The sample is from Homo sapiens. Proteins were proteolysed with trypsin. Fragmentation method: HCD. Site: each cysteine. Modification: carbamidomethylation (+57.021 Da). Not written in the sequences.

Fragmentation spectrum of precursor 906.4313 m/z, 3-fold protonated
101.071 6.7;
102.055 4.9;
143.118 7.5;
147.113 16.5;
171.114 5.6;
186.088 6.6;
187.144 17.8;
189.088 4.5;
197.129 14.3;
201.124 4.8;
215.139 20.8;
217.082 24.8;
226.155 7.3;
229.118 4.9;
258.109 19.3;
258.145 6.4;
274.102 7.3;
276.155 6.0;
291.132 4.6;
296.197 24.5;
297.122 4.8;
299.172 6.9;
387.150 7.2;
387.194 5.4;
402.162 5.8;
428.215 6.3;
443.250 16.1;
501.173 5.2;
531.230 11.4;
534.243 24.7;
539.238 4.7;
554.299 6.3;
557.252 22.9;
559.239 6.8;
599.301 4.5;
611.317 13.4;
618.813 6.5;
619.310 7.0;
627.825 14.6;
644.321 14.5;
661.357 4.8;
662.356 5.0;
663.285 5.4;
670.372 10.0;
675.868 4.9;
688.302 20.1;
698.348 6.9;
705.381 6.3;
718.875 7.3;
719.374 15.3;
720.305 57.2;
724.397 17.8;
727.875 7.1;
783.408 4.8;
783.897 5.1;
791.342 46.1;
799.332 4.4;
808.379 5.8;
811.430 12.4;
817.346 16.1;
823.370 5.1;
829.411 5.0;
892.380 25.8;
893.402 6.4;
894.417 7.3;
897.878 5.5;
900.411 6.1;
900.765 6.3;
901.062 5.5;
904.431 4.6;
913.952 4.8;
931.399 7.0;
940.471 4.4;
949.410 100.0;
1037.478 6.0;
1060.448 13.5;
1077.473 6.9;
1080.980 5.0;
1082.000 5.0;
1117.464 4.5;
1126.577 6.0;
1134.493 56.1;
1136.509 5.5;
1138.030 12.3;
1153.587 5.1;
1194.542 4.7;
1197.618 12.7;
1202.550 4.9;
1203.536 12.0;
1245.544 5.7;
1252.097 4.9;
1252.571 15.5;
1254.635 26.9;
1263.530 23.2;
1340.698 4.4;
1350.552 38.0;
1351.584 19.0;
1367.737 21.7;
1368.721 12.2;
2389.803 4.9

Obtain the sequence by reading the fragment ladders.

Neutral precursor mass: 2716.272 Da, from m/z 906.4313 at charge 3+.

y ladder as read from the C-terminus, with water plus a proton (19.018) as the base:
y1 147.113: +128.095 = K
y2 276.155: +129.042 = E
y4 534.243: +258.088 = tentatively E + E
y5 663.285: +129.042 = E
y6 720.305: +57.020 = G
y7 791.342: +71.037 = A
y8 892.380: +101.038 = T
y9 949.410: +57.030 = G
y10 1077.473: +128.063 = Q
y11 1134.493: +57.020 = G
y12 1263.530: +129.037 = E
y13 1350.552: +87.022 = S
Subtracting the last y ion from MH+: 1366.73 = unidentified residues

The b ladder begins at 1.007 (a proton) and is read from the N-terminus:
b2 215.139: +214.132 = perhaps L/I + T (order unknown)
b4 443.250: +228.111 = perhaps D + L/I, or E + V, or M + P (order unknown)
b6 644.321: +201.071 = perhaps N + S (order unknown)
b? 1126.577: +482.256 = unidentified residues
b? 1197.618: +71.041 = A
b? 1254.635: +57.017 = G
b? 1367.737: +113.102 = L/I

Sequence with mass gaps: [214.132][228.111][201.071][482.256]AGLSEGQGTAGE[258.088]EK. Read L as L or I.

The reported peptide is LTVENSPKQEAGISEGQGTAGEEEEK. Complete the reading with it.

Gap 214.132 -> LT (214.132)
Gap 228.111 -> VE (228.111)
Gap 201.071 -> NS (201.075)
Gap 482.256 -> PKQE (482.249)
Gap 258.088 -> EE (258.085)
Peptide mass: 2716.268 Da (calculated).

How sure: 0.99
Annotation: 101.071 = immonium Q; 102.055 = immonium E; 143.118 = internal GI-CO; 147.113 = y1; 171.114 = internal GI; 186.088 = internal GQ; 187.144 = a2; 189.088 = internal SE-CO; 197.129 = b2-H2O; 201.124 = internal TV; 215.139 = b2; 217.082 = internal SE; 226.155 = internal PK; 229.118 = internal VE; 258.109 = internal QE; 258.145 = y2-H2O; 274.102 = internal SEG; 276.155 = y2; 296.197 = b3-H2O; 387.150 = internal AGEE; 387.194 = y3-H2O; 402.162 = internal SEGQ; 443.250 = b4; 534.243 = y4; 539.238 = y10 2+; 559.239 = y11-NH3 2+; 599.301 = b11 2+; 611.317 = internal PKQEAG; 618.813 = b12-H2O 2+; 619.310 = b12-NH3 2+; 627.825 = b12 2+; 644.321 = b6; 663.285 = y5; 718.875 = b14-H2O 2+; 719.374 = b14-NH3 2+; 720.305 = y6; 727.875 = b14 2+; 783.408 = b15-H2O 2+; 783.897 = b15-NH3 2+; 791.342 = y7; 892.380 = y8; 900.411 = precursor-H2O 3+; 900.765 = precursor-NH3 3+; 904.431 = b18-H2O 2+; 931.399 = y9-H2O; 949.410 = y9; 1037.478 = y20 2+; 1060.448 = y10-NH3; 1077.473 = y10; 1080.980 = y21 2+; 1117.464 = y11-NH3; 1126.577 = b10; 1134.493 = y11; 1138.030 = y22 2+; 1197.618 = b11; 1202.550 = y23 2+; 1245.544 = y12-H2O; 1252.097 = y24 2+; 1254.635 = b12; 1263.530 = y12; 1350.552 = y13; 1367.737 = b13